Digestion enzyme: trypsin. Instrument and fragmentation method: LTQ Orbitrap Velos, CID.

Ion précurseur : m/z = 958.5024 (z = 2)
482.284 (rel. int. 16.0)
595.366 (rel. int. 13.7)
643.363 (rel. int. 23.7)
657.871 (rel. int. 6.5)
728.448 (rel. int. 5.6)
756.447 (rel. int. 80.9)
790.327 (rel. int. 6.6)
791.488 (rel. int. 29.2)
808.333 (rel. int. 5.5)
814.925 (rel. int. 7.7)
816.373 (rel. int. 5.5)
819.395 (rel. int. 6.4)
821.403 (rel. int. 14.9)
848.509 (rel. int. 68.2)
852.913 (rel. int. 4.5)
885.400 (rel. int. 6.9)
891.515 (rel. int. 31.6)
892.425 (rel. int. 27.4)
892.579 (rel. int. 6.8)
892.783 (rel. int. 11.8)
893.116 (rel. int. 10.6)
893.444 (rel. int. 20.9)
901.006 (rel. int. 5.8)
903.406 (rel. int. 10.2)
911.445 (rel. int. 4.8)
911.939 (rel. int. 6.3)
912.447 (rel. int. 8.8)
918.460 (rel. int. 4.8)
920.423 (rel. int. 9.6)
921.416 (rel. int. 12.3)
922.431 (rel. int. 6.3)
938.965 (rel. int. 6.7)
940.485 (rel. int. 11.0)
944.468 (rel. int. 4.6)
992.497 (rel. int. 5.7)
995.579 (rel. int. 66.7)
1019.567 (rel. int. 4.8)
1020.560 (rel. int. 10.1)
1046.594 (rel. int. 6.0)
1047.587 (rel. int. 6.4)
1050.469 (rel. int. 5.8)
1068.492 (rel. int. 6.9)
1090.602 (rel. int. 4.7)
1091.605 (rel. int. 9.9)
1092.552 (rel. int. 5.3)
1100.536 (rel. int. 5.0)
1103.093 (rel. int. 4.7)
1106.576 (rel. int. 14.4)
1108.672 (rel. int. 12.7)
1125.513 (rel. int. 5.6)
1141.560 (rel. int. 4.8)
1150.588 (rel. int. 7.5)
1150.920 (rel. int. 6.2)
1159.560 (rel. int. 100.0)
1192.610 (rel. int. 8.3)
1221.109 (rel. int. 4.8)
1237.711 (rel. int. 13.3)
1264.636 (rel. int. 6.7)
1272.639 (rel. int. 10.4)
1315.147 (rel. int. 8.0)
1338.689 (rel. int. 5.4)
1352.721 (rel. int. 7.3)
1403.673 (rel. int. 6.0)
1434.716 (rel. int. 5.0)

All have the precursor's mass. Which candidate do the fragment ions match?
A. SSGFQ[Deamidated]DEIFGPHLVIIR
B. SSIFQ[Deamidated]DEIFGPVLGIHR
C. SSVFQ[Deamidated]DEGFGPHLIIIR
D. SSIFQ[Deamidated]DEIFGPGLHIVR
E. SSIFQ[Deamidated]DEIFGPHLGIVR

Candidate B, SSIFQ[Deamidated]DEIFGPVLGIHR. How many b and y ions match? 0 for A, 14 for B, 0 for C, 11 for D and 11 for E.

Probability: 98%
Marked peaks: 482.284 y4, 595.366 y5, 791.488 y7, 848.509 y8, 995.579 y9, 1108.672 y10, 1237.711 y11, 1352.721 y12, 814.925 y14++, 808.333 b7, 921.416 b8, 1068.492 b9, 1125.513 b10, 1434.716 b13, 790.327 b7-H2O, 903.406 b8-H2O, 1050.469 b9-H2O